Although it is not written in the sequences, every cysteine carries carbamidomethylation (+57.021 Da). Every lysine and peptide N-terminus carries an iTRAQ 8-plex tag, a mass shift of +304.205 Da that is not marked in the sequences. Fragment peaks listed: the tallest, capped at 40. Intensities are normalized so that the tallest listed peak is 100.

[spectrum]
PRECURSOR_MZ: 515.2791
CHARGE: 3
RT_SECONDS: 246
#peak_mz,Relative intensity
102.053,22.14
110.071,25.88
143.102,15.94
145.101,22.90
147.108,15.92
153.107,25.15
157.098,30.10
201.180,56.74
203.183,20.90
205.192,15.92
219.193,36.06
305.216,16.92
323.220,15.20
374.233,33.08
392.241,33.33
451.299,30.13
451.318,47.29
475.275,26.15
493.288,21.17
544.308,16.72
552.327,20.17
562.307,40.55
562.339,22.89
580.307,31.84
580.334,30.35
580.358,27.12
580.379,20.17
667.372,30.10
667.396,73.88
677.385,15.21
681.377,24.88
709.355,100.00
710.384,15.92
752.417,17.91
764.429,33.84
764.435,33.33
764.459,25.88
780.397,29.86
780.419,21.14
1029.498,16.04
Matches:
1. STSEAPSEK, confident, 99%
PTMs: only the fixed ones
Error: -12.7 ppm
Explained intensity: 46%
Bonds covered: 8 of 8
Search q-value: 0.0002
Source protein: Co-chaperone protein p23 (Ahy_A06g027034, A0A445CMF2)
Residues: 192-200
Protein's organism: Arachis hypogaea
Fragment assignments: 709.355: b4; 667.396: y3; 451.318: y1; 562.307: b3-H2O; 392.241: b1; 764.435: y4; 580.334: b3; 780.397: b5; 580.358: y2; 475.275: b2-H2O; 562.339: y2-H2O; 102.053: imm(E); 493.288: b2; 552.327: a3

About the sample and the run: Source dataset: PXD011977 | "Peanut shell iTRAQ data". Species: Arachis hypogaea. The sample: run type: fraction series; material: shell; extract: high-pH reversed-phase peptide fraction; itraq channels: mixed treatment conditions. Peptides were produced with trypsin as the protease. Instrument for these spectra: TripleTOF 5600.